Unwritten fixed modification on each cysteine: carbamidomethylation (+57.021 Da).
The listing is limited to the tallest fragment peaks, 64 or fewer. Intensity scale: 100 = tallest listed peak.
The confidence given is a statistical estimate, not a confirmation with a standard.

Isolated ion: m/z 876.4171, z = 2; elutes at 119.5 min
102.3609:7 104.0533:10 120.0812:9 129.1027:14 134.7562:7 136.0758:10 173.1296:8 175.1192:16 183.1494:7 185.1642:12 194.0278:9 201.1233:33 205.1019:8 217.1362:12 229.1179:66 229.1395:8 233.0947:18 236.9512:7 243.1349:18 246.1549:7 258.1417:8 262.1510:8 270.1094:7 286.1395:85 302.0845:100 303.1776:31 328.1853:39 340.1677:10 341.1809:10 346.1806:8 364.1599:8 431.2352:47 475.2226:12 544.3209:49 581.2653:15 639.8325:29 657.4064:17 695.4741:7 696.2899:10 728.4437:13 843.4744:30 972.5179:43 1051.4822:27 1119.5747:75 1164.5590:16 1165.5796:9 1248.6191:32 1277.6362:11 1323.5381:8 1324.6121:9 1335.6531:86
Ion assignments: imm M = 104.0533, imm F = 120.0812, y1 = 175.1192, DL-CO internal = 201.1233, DL internal = 229.1179, a3 = 258.1417, b3 = 286.1395, y2 = 303.1776, y3 = 431.2352, y4 = 544.3209, y5 = 657.4064, y6 = 728.4437, y7 = 843.4744, y8 = 972.5179, y9 = 1119.5747, y10 = 1248.6191, y11 = 1335.6531
Ranking:
1. GDLMSEFEDALLQQR, 99%
Chemical formula: C74H118N20O27S
Precursor error: +0.0 ppm
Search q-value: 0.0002
Observed mass: 1750.820 Da

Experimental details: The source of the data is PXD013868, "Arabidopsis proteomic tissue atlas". Taxonomy: Arabidopsis thaliana. enzyme=trypsin. Instrument: Q Exactive HF; fragmentation: HCD.